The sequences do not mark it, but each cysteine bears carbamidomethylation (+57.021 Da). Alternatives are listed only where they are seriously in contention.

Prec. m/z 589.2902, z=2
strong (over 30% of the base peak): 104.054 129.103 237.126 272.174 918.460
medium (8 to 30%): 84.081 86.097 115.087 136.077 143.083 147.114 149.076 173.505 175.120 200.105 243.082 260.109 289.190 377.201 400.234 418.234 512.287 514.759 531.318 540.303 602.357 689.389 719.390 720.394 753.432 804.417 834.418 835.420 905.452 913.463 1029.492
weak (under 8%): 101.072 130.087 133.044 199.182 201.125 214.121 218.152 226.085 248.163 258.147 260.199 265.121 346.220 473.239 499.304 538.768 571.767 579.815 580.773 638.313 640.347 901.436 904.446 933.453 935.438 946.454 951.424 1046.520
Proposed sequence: TYCLQHVEK
Posterior probability: 95%
Not ruled out: none found
Mods: only the fixed ones | Chemical formula: C51H80N14O16S | Monoisotopic mass: 1176.5597 Da | Mass error: +5.2 ppm | Organism: Saccharomyces cerevisiae | Residues whose order the peaks leave open: H6-E8
Assigned peaks:
147.11: y(1)
512.29: y(4)
640.35: y(5)
753.43: y(6)
913.46: y(7)
538.77: y(8)^2+
265.12: b(2)
129.10: y(1)-H2O
130.09: y(1)-NH3
258.15: y(2)-H2O
237.13: a(2)
84.08: immonium K-NH3
86.10: immonium L/I
101.07: immonium Q
133.04: immonium C(cam)
136.08: immonium Y
Probably co-isolated: MQNDSALEAAK (2+), giving y(2) 218.15, b(2) 260.11, y(3) 289.19, y(4) 418.23, y(5) 531.32, y(6) 602.36, y(7) 689.39, y(8) 804.42, y(9) 918.46, y(10) 1046.52

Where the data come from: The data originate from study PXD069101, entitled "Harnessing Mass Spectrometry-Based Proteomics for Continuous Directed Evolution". The origin of the sample is Saccharomyces cerevisiae. The sample: method: nano C18 LC, Orbitrap Fusion DDA, label-free. The peptides result from digestion with trypsin. Fragmentation: HCD.